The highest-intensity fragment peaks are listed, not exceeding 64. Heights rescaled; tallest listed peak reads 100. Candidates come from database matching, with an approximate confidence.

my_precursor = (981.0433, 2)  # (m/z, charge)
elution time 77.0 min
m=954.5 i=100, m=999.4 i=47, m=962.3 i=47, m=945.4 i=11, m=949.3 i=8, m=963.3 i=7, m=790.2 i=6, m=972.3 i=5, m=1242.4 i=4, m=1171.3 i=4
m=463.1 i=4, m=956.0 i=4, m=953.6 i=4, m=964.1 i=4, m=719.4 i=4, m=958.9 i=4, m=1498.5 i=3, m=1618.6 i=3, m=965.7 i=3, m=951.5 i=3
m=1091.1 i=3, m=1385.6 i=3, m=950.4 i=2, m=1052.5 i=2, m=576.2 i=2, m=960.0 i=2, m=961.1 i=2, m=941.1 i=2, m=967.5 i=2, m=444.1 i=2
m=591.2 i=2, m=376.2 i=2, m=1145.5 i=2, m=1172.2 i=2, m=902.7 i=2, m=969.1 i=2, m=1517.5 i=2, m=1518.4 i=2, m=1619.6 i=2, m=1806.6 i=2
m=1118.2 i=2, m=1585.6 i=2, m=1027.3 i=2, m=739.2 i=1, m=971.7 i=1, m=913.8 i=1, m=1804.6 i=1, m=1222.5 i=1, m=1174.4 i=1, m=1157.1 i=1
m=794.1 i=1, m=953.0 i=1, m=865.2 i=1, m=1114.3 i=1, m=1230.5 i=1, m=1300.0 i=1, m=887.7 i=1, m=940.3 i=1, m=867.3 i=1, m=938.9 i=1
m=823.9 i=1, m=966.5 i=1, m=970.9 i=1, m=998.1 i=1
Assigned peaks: 463.1 y_2, 576.2 y_3, 739.2 y_4, 999.4 y_6, 1242.4 y_9, 1618.6 y_12, 719.4 b_4, 790.2 b_5, 962.3 b_7, 1385.6 b_10, 1498.5 b_11, 1585.6 b_12, 945.4 b_7-NH3, 963.3 b_7 13C, 1619.6 y_12 13C
Assignment: [TMT6plex]-LTFQAGDPYYISK[TMT6plex]
Certainty: 0.99
Not ruled out: nothing close
Formula: C87[13C]8H143N17[15N]2O25
Theoretical neutral mass: 1960.0712 Da
Protein match: DNA (cytosine-5)-methyltransferase 3A (Dnmt3a, O88508)
Taxon: Mus musculus

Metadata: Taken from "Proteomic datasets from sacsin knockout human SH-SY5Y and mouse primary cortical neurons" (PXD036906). Derived from Mus musculus. The digest was prepared with trypsin. Peptide fragmentation: CID. Fragments were measured at unit resolution, so match them within 0.5 m/z.